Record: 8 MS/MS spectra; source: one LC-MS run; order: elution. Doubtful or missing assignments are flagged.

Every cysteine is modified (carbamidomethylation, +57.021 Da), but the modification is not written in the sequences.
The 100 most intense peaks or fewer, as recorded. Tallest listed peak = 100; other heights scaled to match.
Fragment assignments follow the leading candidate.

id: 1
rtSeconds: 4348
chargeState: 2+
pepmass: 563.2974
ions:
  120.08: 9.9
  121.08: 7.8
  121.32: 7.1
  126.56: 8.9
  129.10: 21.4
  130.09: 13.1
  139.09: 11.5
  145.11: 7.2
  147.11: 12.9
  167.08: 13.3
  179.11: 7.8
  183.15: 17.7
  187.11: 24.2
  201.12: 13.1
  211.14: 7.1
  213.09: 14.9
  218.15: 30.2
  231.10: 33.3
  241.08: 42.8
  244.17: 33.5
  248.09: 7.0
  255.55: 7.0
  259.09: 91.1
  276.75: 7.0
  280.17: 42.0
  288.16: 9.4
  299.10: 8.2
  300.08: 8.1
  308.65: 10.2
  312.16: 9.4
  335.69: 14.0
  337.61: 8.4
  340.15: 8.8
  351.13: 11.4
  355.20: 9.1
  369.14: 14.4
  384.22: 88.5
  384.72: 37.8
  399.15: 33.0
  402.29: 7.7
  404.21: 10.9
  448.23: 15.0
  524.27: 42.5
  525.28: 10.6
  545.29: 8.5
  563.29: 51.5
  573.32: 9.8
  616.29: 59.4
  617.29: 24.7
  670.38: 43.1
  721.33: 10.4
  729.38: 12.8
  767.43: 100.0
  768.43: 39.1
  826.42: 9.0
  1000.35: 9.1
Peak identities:
- 147.11: y1
- 244.17: y2
- 573.32: y5
- 670.38: y6
- 335.69: y6++
- 767.43: y7
- 384.22: y7++
- 259.09: b2
- 129.10: y1-H2O
- 130.09: y1-NH3
- 355.20: y3-H2O
- 241.08: b2-H2O
- 340.15: b3-H2O
- 231.10: a2
- 201.12: int. TV
- 524.27: int. PPTVE
- 384.72: y7++ iso1
- 525.28: int. PPTVE iso1
- 768.43: y7 iso1
Candidate: EEVPPTVEPK as its M+1 isotope
Conf.: confident, 99%
Intensity explained: 54%; Backbone bonds with an ion: 6 of 9; Taxon: Physcomitrium patens; Measured neutral mass: 1124.580 Da (M+1 peak)

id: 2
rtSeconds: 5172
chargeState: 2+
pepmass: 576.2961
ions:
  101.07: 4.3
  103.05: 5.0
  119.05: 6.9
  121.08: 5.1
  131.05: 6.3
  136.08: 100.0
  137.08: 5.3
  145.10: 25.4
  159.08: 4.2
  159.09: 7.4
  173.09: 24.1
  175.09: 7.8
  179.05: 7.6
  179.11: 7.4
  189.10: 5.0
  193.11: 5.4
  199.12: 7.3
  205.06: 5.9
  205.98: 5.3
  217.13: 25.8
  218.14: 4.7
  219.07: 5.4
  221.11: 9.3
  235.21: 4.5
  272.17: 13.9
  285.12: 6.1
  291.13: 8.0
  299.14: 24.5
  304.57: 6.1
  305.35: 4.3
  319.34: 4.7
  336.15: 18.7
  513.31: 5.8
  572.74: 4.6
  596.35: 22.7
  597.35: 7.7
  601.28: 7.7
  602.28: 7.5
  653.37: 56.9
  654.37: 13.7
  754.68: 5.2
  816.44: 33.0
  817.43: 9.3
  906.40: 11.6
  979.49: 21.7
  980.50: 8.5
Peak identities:
- 596.35: y5
- 653.37: y6
- 816.44: y7
- 979.49: y8
- 173.09: b2
- 336.15: b3
- 145.10: a2
- 136.08: imm. Y
- 137.08: imm. Y iso1
- 597.35: y5 iso1
- 654.37: y6 iso1
- 817.43: y7 iso1
- 980.50: y8 iso1
Candidate: TAYYGPNRPL
Conf.: leaning, 80%
Measured neutral mass: 1150.578 Da

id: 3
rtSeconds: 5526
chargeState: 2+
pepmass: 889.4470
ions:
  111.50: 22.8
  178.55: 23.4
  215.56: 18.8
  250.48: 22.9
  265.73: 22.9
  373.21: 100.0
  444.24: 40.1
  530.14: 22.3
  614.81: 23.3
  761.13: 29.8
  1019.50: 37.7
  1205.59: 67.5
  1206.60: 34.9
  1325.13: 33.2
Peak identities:
- 373.21: y3
- 444.24: y4
- 1019.50: y10
- 1205.59: y12
- 1206.60: y12 iso1
Candidate: SATEALSVSNSSTVAPEK
Conf.: tentative, 60%
Measured neutral mass: 1776.879 Da

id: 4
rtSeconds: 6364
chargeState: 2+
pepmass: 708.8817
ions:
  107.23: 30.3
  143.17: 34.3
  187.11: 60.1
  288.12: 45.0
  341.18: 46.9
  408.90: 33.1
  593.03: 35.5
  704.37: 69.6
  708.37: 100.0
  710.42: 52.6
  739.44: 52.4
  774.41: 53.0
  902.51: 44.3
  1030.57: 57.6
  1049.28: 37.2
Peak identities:
- 704.37: y6
- 902.51: y8
- 1030.57: y9
- 288.12: b3
Candidate: EGTVQVVVSPM(ox)VR
Conf.: leaning, 80%
Measured neutral mass: 1415.749 Da

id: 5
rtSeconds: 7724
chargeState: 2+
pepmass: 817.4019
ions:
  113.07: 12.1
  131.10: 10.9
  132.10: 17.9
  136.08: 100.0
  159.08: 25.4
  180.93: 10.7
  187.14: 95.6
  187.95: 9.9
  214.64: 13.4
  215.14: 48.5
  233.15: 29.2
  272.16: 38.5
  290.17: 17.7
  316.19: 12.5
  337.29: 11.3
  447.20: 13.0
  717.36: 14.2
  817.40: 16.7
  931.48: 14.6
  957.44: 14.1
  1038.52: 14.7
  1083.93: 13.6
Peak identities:
- 132.10: y1
- 233.15: y2
- 290.17: y3
- 215.14: b2
- 316.19: b3
- 931.48: b9
- 272.16: y3-H2O
- 187.14: a2
- 817.40: precursor++
- 159.08: int. GT
- 136.08: imm. Y
Candidate: TLTTDKGDVYSYGTL
Conf.: fairly confident, 90%
Intensity explained: 75%; Backbone bonds with an ion: 6 of 14; Measured neutral mass: 1632.789 Da; Peptide ends: one end was not made by the enzyme

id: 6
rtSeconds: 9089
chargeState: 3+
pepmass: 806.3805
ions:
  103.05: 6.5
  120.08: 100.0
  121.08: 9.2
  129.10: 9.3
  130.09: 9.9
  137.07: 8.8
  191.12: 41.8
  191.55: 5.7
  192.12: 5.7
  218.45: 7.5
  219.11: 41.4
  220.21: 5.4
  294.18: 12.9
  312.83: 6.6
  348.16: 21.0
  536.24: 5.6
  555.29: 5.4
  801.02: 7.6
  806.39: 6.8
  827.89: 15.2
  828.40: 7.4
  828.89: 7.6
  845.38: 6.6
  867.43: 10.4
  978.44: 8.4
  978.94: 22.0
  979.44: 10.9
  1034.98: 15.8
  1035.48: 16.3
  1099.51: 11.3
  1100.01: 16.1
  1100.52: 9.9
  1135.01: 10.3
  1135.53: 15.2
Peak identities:
- 294.18: y2
- 555.29: y4
- 827.89: y13++
- 978.44: y16++
- 1034.98: y17++
- 1099.51: y18++
- 1135.01: y19++
- 219.11: b2
- 348.16: b3
- 129.10: y1-H2O
- 130.09: y1-NH3
- 191.12: a2
- 120.08: imm. F
- 121.08: imm. F iso1
- 192.12: a2 iso1
- 978.94: y16++ iso1
- 979.44: y16++ iso2
- 1035.48: y17++ iso1
- 1100.01: y18++ iso1
Candidate: FAELDADQRPFSPEEENFFK as its M+1 isotope
Conf.: fairly confident, 90%
Intensity explained: 76%; Backbone bonds with an ion: 7 of 19; Taxon: Physcomitrium patens; Measured neutral mass: 2416.120 Da (M+1 peak)

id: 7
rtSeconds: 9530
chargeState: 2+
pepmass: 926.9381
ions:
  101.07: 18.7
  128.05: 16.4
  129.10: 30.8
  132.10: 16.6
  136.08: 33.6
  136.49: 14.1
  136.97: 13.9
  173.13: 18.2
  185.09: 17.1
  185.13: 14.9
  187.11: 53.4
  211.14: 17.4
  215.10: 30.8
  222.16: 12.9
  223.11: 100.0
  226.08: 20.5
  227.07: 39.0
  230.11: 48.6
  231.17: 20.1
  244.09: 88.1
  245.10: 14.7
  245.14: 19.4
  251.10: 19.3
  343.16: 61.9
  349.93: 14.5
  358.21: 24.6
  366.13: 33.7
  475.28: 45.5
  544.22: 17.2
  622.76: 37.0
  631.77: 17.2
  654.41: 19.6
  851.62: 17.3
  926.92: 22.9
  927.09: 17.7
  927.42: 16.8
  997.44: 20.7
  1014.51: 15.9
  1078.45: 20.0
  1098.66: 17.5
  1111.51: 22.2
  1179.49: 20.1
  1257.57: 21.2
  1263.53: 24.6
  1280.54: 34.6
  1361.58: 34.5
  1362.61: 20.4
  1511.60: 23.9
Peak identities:
- 132.10: y1
- 231.17: y2
- 251.10: b2
- 366.13: b3
- 1078.45: b9
- 1179.49: b10
- 1280.54: b11
- 631.77: b11-H2O++
- 223.11: a2
- 343.16: int. VQD
- 101.07: imm. Q
- 136.08: imm. Y
Candidate: SYDPTTHFETTVQDVL
Conf.: fairly confident, 90%
Intensity explained: 30%; Backbone bonds with an ion: 7 of 15; Measured neutral mass: 1851.862 Da; Peptide ends: one end was not made by the enzyme

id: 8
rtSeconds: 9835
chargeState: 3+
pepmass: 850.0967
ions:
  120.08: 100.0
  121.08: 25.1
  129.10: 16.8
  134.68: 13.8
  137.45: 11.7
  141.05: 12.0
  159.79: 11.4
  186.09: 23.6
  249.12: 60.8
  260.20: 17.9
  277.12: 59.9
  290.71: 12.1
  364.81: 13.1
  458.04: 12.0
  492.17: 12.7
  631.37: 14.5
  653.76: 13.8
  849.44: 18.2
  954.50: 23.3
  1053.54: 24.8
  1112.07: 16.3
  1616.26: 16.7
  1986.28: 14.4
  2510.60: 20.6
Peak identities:
- 260.20: y2
- 631.37: y5
- 954.50: y8
- 1053.54: y9
- 277.12: b2
- 129.10: y1-H2O
- 249.12: a2
- 186.09: int. GQ
- 120.08: imm. F
Candidate: FEETGQFVIDQSLVDAHIEELK as its M+1 isotope
Conf.: tentative, 60%
Measured neutral mass: 2547.268 Da (M+1 peak)

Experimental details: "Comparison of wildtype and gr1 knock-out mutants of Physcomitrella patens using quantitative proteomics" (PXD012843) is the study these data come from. Taxonomy: Physcomitrium patens. The sample: material: protonema; treatment: low light; mixed genotypes: wild type background (plastid roGFP2 sensor line) and gr1 knockout. The protease used was trypsin. The fragmentation method was HCD, and the measurements were made on Q Exactive.